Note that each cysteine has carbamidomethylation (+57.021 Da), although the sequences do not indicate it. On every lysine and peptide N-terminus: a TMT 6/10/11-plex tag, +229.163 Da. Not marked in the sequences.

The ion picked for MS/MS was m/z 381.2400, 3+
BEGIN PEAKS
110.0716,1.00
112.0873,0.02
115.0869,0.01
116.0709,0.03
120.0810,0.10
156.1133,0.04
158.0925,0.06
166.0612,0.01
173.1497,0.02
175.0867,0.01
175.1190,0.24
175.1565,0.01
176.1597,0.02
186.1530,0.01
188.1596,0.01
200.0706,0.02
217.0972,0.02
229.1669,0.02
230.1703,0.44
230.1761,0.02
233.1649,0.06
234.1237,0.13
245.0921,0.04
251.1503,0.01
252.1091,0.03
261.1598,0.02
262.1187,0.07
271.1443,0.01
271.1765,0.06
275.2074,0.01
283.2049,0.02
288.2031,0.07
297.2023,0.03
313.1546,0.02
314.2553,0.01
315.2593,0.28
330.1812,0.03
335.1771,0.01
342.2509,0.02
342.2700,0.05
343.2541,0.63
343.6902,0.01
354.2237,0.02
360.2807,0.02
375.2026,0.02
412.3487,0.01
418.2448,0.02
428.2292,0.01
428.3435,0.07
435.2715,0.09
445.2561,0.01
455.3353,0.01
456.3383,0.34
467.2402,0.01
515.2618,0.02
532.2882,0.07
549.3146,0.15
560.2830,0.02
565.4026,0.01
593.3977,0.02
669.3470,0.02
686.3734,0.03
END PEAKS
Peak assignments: 175.1190 (y(1) +R), 288.2031 (y(2) +I), 435.2715 (y(3) +F), 549.3146 (y(4) +N), 686.3734 (y(5) +H), 343.6902 (y(5)(2+)), 343.2541 (b(1) +I), 456.3383 (b(2) +I), 593.3977 (b(3) +H), 297.2023 (b(3)(2+)), 354.2237 (b(4)(2+) +N), 158.0925 (y(1)-NH3), 271.1765 (y(2)-NH3), 418.2448 (y(3)-NH3), 532.2882 (y(4)-NH3), 669.3470 (y(5)-NH3), 335.1771 (y(5)-NH3(2+)), 315.2593 (a(1)), 428.3435 (a(2)), 565.4026 (a(3)), 233.1649 (int FI-CO), 234.1237 (int NF-CO), 251.1503 (int IH), 252.1091 (int HN), 261.1598 (int FI), 262.1187 (int NF), 375.2026 (int NFI), 110.0716 (H immonium), 112.0873 (R-NH3 immonium), 120.0810 (F immonium), 230.1703 (whole tag)
Best hit: IIHNFIR 0.99
Molecular formula: C51[13C]4H89N14[15N]O11; Calculated monoisotopic mass: 1140.6971 Da; Precursor mass error: +1.0 ppm; Source protein: LanC-like protein 2 (LANCL2, Q9NS86); Observed mass: 1140.698 Da; Residues the ladder does not order: none

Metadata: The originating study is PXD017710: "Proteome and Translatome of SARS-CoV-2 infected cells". This one is from Homo sapiens. The sample: run type: fraction series; material: cells; fraction: 8. Proteins were cut into peptides with trypsin. MS/MS on Q Exactive HF, fragmentation by HCD.